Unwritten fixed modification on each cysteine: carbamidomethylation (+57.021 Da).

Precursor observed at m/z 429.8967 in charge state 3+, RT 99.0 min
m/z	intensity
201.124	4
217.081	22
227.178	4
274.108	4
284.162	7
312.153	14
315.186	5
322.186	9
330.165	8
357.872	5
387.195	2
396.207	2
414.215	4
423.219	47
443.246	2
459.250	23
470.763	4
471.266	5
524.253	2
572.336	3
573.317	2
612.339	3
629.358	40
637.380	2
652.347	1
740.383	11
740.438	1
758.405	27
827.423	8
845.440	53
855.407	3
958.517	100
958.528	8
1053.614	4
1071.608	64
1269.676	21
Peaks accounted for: 322.186 is y2, 459.250 is y3, 572.336 is y4, 629.358 is y5, 315.186 is y5 2+, 758.405 is y6, 845.440 is y7, 423.219 is y7 2+, 958.517 is y8, 1071.608 is y9, 357.872 is y9 3+, 217.081 is b2, 330.165 is b3, 443.246 is b4, 612.339 is y5-NH3, 740.383 is y6-H2O, 827.423 is y7-H2O, 414.215 is y7-H2O 2+, 470.763 is y8-H2O 2+, 312.153 is b3-H2O, 201.124 is internal LS, 227.178 is internal IL, 274.108 is internal SEG
Match: DTILSEGLHFR (prob. 0.99)
Mods: none; Error: +4.9 ppm; Cleavages seen: 8 of 10; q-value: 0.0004; Taxon: Xenopus laevis

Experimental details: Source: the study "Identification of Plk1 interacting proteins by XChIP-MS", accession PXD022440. The sample under study is from Xenopus laevis. The study asks which chromatin-bound and nuclear proteins interact with Polo-like kinase 1 during unperturbed DNA replication in Xenopus egg extracts. Sperm nuclei replicated in extract for 15 or 60 minutes were cross-linked, their chromatin was sheared, and it was immunoprecipitated with anti-Plk1 or pre-immune control serum before shotgun proteomics. Sample conditions: material: chromatin immunoprecipitate from sperm nuclei replicated in egg extract; extract: formaldehyde cross-linked chromatin immunoprecipitation, in-gel tryptic digest. The protease here was trypsin. Acquisition instrument: TripleTOF 4600.